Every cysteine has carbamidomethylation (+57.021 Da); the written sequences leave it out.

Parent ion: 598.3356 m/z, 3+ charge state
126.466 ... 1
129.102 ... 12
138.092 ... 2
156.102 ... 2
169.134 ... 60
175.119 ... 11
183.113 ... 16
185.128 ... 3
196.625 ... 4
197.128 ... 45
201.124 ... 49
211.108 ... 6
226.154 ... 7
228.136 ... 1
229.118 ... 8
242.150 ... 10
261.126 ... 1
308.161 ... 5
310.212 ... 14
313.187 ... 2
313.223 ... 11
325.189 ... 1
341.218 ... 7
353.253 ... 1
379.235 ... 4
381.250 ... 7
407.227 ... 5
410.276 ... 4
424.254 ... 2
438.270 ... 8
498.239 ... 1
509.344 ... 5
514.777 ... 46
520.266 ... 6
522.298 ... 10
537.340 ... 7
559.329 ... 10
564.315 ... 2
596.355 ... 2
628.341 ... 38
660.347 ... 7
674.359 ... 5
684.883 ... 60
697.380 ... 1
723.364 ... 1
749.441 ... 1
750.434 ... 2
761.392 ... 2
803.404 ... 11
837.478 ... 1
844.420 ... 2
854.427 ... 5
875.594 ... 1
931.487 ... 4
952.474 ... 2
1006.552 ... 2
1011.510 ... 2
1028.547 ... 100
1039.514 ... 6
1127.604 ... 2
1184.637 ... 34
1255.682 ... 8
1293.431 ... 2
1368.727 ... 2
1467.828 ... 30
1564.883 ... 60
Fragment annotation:
mz,ion
175.119,y1+
559.329,y4+
674.359,y5+
803.404,y6+
931.487,y7+
1028.547,y8+
514.777,y8++
564.315,y9++
1184.637,y10+
1255.682,y11+
628.341,y11++
684.883,y12++
1467.828,y13+
1564.883,y14+
522.298,y14+++
229.118,b2+
211.108,b2-H2O+
308.161,b3-H2O+
407.227,b4-H2O+
201.124,a2+
169.134,int(VP-CO)
185.128,int(IA)
197.128,int(VP)
226.154,int(PK)
228.136,int(AGV)
242.150,int(IAG)
310.212,int(PVI)
325.189,int(AGVP)
341.218,int(VIAG)
381.250,int(PVIA)
438.270,int(PVIAG)
537.340,int(PVIAGV)
Ranked matches:
1. EVPVIAGVPKEDQQKR (0.99)
Mods: none
Formula: C78H133N23O25
Calculated monoisotopic mass: 1791.9843 Da
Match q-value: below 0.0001
Protein: Beta-mannosidase B (SMACR_01576, A0A8S8ZWR7)
Location: 737-752
Protein's organism: Sordaria macrospora
Neutral mass: 1791.985 Da
Residues whose order the peaks leave open: E1-V2, Q13-K15

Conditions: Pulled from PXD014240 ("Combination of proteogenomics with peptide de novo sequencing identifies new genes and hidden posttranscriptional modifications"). The sample was prepared from Sordaria macrospora. Sample conditions: strain: R19027 (wild type); genotype: wild type; genome: PRJNA391581; material: mycelium; time: 7 days; medium: BMM liquid medium; method: trypsin digestion, pH 8. The proteins were cleaved with trypsin.